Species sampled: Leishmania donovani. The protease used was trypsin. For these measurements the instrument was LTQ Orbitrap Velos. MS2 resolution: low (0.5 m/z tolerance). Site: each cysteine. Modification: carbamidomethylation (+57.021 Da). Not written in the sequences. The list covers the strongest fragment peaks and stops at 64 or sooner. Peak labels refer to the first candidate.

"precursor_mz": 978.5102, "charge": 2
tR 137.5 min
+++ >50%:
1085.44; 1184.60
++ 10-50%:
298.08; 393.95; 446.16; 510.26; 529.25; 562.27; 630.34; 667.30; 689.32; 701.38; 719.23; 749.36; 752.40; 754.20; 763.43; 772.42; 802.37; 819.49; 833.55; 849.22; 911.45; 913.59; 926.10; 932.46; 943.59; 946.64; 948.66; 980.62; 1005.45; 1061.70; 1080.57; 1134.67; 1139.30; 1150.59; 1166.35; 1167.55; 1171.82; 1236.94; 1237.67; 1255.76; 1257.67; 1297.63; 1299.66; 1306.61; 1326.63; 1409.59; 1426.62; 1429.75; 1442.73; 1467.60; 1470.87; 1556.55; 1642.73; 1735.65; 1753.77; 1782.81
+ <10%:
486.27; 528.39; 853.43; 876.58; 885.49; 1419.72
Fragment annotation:
| m/z | ion |
|---|---|
| 529.25 | y5 |
| 885.49 | y9 |
| 1085.44 | y11 +AE |
| 1470.87 | y16 |
| 1642.73 | y18 +DG |
| 486.27 | b5 |
| 754.20 | b9-H2O |
| 853.43 | b10-H2O |
| 1409.59 | b16-H2O |
| 630.34 | y6 or b7 |
| 701.38 | y7 or b8 |
| 772.42 | y8 or b9 |
| 1167.55 | y12-NH3 or b13-NH3 |
| 1184.60 | y12 or b13 |
| 1237.67 | b14-H2O or y13-H2O |
| 1255.76 | y13 or b14 |
| 1326.63 | y14 or b15 |
Top candidate: AELDGGSAAVAELAATPEVGK
Match confidence: 99%
Runners-up: none
Monoisotopic mass: 1954.9848 Da | Bonds covered: 5 of 20